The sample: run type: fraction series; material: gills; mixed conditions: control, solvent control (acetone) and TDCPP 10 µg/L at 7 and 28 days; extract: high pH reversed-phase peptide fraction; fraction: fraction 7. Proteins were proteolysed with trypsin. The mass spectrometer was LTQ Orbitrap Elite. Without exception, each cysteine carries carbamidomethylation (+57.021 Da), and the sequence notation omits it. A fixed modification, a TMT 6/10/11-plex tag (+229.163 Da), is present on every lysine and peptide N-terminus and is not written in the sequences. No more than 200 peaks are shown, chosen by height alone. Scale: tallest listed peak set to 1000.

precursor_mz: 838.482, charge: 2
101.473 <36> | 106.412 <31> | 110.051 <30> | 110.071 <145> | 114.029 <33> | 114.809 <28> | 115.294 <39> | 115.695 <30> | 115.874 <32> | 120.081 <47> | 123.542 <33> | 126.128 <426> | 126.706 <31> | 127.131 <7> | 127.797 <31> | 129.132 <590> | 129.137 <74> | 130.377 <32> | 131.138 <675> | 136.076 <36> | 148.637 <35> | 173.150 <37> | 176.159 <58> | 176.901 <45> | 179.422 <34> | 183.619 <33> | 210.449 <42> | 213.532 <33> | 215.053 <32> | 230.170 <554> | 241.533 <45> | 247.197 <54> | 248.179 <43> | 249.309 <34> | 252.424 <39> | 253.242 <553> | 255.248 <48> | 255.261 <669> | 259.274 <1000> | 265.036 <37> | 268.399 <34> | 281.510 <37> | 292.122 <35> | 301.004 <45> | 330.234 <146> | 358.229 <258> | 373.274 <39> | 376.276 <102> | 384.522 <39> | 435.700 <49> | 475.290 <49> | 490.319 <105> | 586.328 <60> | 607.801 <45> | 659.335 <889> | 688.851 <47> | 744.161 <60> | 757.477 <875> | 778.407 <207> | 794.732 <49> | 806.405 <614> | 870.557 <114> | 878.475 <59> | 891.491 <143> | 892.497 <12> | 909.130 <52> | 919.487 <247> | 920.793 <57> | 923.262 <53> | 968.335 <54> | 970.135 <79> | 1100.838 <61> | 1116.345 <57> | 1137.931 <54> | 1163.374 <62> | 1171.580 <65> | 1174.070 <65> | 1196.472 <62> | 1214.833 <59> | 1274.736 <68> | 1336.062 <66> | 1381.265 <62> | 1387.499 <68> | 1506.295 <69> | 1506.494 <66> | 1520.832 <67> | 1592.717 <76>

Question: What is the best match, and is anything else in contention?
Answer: QWDFIPGINK
Confidence: 0.98
Lower-ranked matches: n/a

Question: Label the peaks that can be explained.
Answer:
* 120.081 = immonium F
* 126.128 = reporter
* 127.131 = reporter
* 129.132 = reporter
* 129.137 = reporter
* 131.138 = reporter
* 230.170 = cleaved tag
* 330.234 = a(1)
* 358.229 = b(1)
* 376.276 = y(1)
* 490.319 = y(2)
* 659.335 = b(3)
* 757.477 = y(5)
* 778.407 = a(4)
* 806.405 = b(4)
* 870.557 = y(6)
* 891.491 = a(5)
* 892.497 = a(5) iso1
* 919.487 = b(5)

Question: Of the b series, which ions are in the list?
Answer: b1, b3, b4 and b5.

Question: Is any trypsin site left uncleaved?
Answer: No.

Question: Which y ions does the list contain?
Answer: y1, y2, y5 and y6.